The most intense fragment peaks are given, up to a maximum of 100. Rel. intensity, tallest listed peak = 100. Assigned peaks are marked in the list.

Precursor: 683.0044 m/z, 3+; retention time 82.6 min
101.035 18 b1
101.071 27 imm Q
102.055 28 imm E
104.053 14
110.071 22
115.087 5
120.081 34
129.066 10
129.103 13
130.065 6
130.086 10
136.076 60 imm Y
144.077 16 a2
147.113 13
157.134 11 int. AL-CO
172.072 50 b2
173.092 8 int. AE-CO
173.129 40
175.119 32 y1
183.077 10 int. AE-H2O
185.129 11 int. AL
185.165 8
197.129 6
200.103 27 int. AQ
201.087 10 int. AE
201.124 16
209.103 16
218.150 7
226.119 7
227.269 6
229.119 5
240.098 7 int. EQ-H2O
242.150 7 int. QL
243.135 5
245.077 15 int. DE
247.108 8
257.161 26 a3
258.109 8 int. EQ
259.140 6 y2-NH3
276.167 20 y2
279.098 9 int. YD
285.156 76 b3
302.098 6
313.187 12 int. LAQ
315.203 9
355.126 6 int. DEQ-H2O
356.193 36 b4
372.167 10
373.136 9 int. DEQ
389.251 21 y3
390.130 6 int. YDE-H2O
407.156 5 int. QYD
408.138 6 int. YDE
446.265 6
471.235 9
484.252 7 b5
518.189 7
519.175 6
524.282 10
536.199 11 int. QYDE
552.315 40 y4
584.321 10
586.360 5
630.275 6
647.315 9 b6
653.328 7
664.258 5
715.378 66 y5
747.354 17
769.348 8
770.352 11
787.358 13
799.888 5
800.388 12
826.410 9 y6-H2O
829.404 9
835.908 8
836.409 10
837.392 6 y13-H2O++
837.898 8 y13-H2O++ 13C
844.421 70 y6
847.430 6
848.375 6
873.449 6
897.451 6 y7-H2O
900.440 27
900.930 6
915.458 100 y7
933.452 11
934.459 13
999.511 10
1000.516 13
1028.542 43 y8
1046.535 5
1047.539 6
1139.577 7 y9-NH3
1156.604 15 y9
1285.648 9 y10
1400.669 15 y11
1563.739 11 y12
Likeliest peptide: [+43.0058]-GALAQYDEQLAEYYLTR (high)
Monoisotopic mass: 2045.9694 Da | Matched intensity: 65% | Cleavages seen: 16 of 16 | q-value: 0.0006

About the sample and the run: Peptides were produced with trypsin as the protease. Acquired with HCD fragmentation.